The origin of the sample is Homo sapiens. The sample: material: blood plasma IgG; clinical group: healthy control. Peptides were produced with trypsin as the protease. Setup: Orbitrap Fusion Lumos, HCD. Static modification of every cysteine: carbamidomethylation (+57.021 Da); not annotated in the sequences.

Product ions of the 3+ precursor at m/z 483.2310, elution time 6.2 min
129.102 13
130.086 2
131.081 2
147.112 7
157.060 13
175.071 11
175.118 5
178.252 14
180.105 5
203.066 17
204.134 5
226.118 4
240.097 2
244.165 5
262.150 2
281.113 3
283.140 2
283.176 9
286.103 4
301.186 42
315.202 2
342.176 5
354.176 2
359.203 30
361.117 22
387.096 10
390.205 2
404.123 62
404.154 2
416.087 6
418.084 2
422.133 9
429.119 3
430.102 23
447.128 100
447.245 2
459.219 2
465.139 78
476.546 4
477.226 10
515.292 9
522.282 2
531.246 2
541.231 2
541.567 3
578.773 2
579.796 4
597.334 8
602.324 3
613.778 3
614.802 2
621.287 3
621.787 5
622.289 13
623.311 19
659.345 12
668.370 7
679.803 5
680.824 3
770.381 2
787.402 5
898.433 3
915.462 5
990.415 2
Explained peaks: 175.118 [y1 +R] | 262.150 [y2 +S] | 359.203 [y3 +P] | 180.105 [y3++] | 515.292 [y5 +GV] | 602.324 [y6 +S] | 659.345 [y7 +G] | 787.402 [y8 +Q] | 915.462 [y9 +Q] | 522.282 [y10++ +K] | 579.796 [y11++ +D] | 623.311 [y12++ +S] | 680.824 [y13++ +D] | 203.066 [b2 +SD] | 990.415 [b10] | 342.176 [y3-NH3] | 770.381 [y8-NH3] | 898.433 [y9-NH3] | 614.802 [y12-NH3++] | 175.071 [a2] | 477.226 [prec-H2O+++] | 459.219 [int SDKQ]
Top candidate: SDSDKQQGSGVPSR - 0.99
Molecular formula: C56H94N20O25 | Calculated mass: 1446.6699 Da | Mass error: +0.9 ppm | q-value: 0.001 | Residues whose order the peaks leave open: none